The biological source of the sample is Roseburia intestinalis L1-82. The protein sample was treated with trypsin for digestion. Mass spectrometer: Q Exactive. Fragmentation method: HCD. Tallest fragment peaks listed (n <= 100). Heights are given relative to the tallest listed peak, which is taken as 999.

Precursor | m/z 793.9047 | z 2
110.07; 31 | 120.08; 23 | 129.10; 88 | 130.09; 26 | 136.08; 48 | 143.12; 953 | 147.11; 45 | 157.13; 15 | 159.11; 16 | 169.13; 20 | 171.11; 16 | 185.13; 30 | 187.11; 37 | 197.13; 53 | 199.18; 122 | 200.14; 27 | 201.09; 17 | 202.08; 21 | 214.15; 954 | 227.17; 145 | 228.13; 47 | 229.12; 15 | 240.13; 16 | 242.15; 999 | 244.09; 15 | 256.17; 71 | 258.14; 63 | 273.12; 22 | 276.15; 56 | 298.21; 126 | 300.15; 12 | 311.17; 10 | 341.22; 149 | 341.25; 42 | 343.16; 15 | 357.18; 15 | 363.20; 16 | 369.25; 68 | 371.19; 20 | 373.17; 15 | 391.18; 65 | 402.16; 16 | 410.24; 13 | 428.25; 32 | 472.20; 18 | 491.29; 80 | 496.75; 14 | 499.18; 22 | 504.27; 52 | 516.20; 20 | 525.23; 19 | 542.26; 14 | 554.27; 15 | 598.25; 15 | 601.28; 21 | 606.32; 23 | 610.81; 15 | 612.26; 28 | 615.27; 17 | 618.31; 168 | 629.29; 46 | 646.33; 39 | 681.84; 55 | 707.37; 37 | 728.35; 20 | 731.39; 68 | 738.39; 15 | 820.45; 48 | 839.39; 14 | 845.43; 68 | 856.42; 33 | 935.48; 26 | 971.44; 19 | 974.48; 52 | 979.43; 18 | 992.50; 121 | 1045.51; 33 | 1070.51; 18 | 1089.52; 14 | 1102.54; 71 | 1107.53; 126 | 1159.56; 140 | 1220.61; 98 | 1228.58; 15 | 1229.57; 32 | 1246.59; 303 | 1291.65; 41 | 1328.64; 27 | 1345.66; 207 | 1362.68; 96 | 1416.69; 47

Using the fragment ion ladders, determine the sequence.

At charge 2+, a precursor m/z of 793.9047 gives a neutral mass of 1585.795 Da.

The y ladder begins at 19.018 (water plus a proton) and is read from the C-terminus:
y1 147.11: +128.09 = K
y2 276.15: +129.04 = E
y3 391.18: +115.03 = D
y4 504.27: +113.09 = L/I
y5 618.31: +114.04 = N
y6 731.39: +113.08 = L/I
y7 845.43: +114.04 = N
y8 974.48: +129.05 = E
y9 1045.51: +71.03 = A
y10 1102.54: +57.03 = G
y11 1159.56: +57.02 = G
y12 1246.59: +87.03 = S
y13 1345.66: +99.07 = V
y14 1416.69: +71.03 = A
Final y -> MH+: 170.11 = L/I with the terminal +57.02

From the N-terminus, the b series, with one proton (1.007) as its origin:
b1 171.11: +170.10 = L/I with the terminal +57.02
b2 242.15: +71.04 = A
b3 341.22: +99.07 = V
b4 428.25: +87.03 = S
b? 856.42: +428.17 = an unread stretch

The peptide that matches is (cam)-LAVSGGAENINLDEK, with a calculated mass of 1585.795 Da. Caveat: nothing in these steps tells L from I.

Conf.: probable, 85%
Fragment matches: y1 (147.11); y2 (276.15); y3 (391.18); y4 (504.27); y5 (618.31); y6 (731.39); y7 (845.43); y8 (974.48); y9 (1045.51); y10 (1102.54); y11 (1159.56); y12 (1246.59); y13 (1345.66); y14 (1416.69); b1 (171.11); b2 (242.15); b3 (341.22); b4 (428.25); b9 (856.42); y1-H2O (129.10); y1-NH3 (130.09); y2-H2O (258.14); y3-H2O (373.17); y5-NH3 (601.28); y12-H2O (1228.58); y12-NH3 (1229.57); y13-NH3 (1328.64); b4-H2O (410.24); b9-NH3 (839.39); a1 (143.12); a2 (214.15); internal VS-CO (159.11); internal VS (187.11); internal NI-CO (200.14); internal AE (201.09); internal SGG (202.08); internal NI (228.13); internal LD (229.12); internal EN (244.09); internal SGGA (273.12); internal NLD (343.16); internal ENI (357.18); internal NLDE (472.20)